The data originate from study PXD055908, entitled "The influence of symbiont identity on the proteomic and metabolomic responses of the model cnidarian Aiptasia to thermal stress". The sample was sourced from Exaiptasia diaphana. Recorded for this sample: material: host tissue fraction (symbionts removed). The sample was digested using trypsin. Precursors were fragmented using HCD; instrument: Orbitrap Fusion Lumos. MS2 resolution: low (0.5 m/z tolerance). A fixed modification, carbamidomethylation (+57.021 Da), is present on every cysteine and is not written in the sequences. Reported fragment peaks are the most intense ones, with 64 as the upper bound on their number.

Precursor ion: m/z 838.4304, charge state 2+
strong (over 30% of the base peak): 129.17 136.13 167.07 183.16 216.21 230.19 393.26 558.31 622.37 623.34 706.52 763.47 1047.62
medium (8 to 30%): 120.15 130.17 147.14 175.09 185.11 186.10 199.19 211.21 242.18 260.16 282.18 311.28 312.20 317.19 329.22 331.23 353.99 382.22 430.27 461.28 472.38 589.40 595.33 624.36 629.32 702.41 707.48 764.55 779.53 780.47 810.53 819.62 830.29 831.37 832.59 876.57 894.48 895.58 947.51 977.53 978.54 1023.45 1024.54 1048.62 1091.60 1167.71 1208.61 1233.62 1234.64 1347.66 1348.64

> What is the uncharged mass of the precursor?
M = (m/z − 1.00728) × 2 = 1674.846 Da.

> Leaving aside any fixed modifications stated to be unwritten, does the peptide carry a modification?
No, none to report.

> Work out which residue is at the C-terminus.
Lysine [K].

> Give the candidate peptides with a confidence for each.
SKLNWSEELEEAIK 99%

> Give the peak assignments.
129.17: y1-H2O+
147.14: y1+
199.19: b2-NH3+
216.21: b2+
242.18: y2-H2O+
260.16: y2+
311.28: b3-H2O+
329.22: b3+
331.23: y3+
589.40: y5+
629.32: b5+
702.41: y6+
1047.62: y9+
1048.62: y9+ M+1
1233.62: y10+
1234.64: y10+ M+1
1347.66: y11+
1348.64: y11+ M+1